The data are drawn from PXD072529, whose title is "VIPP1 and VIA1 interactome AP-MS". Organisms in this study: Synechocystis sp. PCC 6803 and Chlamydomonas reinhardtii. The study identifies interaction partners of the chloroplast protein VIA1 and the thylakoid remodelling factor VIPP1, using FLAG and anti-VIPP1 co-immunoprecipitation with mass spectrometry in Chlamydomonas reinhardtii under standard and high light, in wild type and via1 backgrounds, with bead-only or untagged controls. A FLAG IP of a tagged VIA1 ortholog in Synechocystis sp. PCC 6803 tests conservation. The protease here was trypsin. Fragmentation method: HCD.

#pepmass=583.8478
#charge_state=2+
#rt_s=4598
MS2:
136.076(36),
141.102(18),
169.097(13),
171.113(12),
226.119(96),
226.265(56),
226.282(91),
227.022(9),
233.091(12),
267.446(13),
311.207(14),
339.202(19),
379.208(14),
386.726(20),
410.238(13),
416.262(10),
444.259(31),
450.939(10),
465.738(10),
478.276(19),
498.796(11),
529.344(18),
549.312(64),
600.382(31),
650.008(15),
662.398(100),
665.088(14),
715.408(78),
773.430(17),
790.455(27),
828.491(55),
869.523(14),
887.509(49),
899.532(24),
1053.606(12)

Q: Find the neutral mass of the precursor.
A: 1165.681 Da, obtained as 2 × (m/z − 1.00728).

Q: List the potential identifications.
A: LGPALDAIAVAR (0.99)

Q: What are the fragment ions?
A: b2 (171.113) | int GPA (226.119) | a4 (311.207) | b4 (339.202) | y4 (416.262) | y10²⁺ (498.796) | y5 (529.344) | y6 (600.382) | y7 (715.408) | y8 (828.491) | y9 (899.532) | y11 (1053.606)

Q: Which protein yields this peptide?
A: TRAM domain-containing protein (CHLRE_12g501100v5, A0A2K3D379, Chlamydomonas reinhardtii), residues 249 to 260.

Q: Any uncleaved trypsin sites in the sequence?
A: None were missed.